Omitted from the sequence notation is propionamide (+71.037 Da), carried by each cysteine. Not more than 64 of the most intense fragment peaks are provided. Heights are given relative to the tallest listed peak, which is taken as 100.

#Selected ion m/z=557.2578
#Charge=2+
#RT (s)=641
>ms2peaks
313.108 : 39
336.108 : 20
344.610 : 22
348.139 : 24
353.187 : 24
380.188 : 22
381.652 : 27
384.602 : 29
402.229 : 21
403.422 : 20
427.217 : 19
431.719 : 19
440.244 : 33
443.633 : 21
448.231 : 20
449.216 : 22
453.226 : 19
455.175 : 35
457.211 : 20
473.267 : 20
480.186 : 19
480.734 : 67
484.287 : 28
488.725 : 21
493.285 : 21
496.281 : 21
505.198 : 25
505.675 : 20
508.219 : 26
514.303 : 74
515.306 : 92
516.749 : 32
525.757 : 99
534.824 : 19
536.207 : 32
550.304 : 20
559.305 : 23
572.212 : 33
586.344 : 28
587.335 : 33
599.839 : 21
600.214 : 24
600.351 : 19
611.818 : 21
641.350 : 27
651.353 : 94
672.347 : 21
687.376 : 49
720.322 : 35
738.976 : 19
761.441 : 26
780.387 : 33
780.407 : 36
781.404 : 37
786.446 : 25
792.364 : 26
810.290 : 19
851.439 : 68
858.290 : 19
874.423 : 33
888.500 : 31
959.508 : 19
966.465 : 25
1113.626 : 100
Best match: M[+15.9949]DAEHPELR, probability 99%
PTMs: oxidation on M1
Elemental formula: C45H72N14O17S
Monoisotopic mass: 1112.4921 Da
Error: +8.1 ppm
Intensity explained: 18%
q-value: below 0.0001
Taxon: Homo sapiens
Fragment annotation:
651.353: y5
514.303: y4
851.439: y7
780.407: y6
572.212: a5
966.465: y8
600.214: b5
496.281: y4-H2O

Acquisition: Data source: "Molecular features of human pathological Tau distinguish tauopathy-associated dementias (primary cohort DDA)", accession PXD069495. The sample is from Homo sapiens. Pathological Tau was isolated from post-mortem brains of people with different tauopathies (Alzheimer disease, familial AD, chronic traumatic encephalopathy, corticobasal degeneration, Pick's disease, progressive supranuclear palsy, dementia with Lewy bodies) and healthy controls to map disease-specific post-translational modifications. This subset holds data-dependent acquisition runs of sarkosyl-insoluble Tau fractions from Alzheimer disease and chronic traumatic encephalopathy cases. Recorded for this sample: material: cerebral cortex; clinical group: chronic traumatic encephalopathy; extract: sarkosyl-insoluble fraction. Peptides were produced with trypsin as the protease. Recorded on timsTOF Pro.